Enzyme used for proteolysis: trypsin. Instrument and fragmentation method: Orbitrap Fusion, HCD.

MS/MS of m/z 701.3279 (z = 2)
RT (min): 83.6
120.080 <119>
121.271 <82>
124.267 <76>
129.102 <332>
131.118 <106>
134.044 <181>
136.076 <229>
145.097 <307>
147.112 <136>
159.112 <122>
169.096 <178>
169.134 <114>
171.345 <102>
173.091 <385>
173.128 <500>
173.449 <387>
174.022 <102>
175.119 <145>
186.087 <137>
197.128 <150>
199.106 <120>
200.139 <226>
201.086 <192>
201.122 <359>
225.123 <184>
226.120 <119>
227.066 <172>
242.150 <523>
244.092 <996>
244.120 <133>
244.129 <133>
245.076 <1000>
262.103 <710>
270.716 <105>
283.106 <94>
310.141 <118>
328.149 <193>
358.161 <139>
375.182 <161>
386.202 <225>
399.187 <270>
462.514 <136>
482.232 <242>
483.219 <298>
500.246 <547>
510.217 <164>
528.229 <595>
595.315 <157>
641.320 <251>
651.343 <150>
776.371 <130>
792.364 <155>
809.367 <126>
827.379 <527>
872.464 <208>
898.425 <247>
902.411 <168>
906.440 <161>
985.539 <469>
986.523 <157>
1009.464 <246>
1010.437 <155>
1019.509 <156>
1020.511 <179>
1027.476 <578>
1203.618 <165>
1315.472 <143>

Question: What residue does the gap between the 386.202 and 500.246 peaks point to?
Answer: The match is asparagine (N): gap 114.044, residue mass 114.043.

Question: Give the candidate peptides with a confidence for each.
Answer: SLGQNPTEAELQD [very strong]

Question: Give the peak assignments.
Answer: 134.044 -> y1+, 173.091 -> int EA-CO, 173.128 -> a2+, 186.087 -> int GQ, 199.106 -> int PT, 201.086 -> int EA, 201.122 -> b2+, 242.150 -> int LQ, 244.092 -> y2-H2O+, 245.076 -> y2-NH3+, 262.103 -> y2+, 310.141 -> int PTE-H2O, 328.149 -> int PTE, 358.161 -> y3-NH3+, 375.182 -> y3+, 386.202 -> b4+, 399.187 -> int PTEA, 482.232 -> b5-H2O+, 483.219 -> b5-NH3+, 500.246 -> b5+, 528.229 -> int PTEAE, 809.367 -> b8-H2O+, 827.379 -> b8+, 898.425 -> b9+, 902.411 -> y8+, 1009.464 -> b10-H2O+, 1010.437 -> b10-NH3+, 1027.476 -> b10+